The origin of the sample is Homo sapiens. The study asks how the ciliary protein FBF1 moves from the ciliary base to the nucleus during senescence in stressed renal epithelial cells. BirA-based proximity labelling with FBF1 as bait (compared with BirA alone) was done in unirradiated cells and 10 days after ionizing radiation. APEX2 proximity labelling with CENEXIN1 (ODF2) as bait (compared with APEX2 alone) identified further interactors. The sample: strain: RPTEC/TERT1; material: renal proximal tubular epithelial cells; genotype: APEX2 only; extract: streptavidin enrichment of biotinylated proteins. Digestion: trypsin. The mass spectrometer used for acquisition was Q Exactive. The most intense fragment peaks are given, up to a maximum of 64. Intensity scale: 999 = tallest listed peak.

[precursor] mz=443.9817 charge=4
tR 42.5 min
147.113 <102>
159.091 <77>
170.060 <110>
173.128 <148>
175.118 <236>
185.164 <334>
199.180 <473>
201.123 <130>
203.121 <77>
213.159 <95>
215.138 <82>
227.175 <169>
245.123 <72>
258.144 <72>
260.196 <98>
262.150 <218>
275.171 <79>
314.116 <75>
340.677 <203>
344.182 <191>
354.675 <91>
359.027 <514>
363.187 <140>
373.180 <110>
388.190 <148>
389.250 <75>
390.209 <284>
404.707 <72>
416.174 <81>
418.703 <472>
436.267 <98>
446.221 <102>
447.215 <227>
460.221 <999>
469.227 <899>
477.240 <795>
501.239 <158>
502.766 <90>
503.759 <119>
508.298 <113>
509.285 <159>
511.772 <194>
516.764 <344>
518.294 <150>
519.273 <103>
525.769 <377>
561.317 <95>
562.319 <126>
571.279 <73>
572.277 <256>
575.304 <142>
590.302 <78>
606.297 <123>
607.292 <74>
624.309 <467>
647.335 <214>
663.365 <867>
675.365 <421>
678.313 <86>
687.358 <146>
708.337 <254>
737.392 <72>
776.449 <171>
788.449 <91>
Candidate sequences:
1. LRDEGHQTLVFSQSR	high
PTMs: none; Matched intensity: 40%; Bonds covered: 10 of 14; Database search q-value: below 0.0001; Protein match: DNA excision repair protein ERCC-6-like (ERCC6L, Q2NKX8); Position in protein: 472-486; Observed mass: 1771.898 Da
Peak identities:
y1	175.118
y2	262.150
y3	390.209
y4	477.240
y5	624.309
b5	571.279
b6	708.337
b6^2	354.675
b7^2	418.703
b8^2	469.227
b9^2	525.769
b10^2	575.304
y2-NH3	245.123
y3-NH3	373.180
y5-H2O	606.297
b9-H2O^2	516.764
internal-LV-CO	185.164
internal-LV	213.159
internal-TL	215.138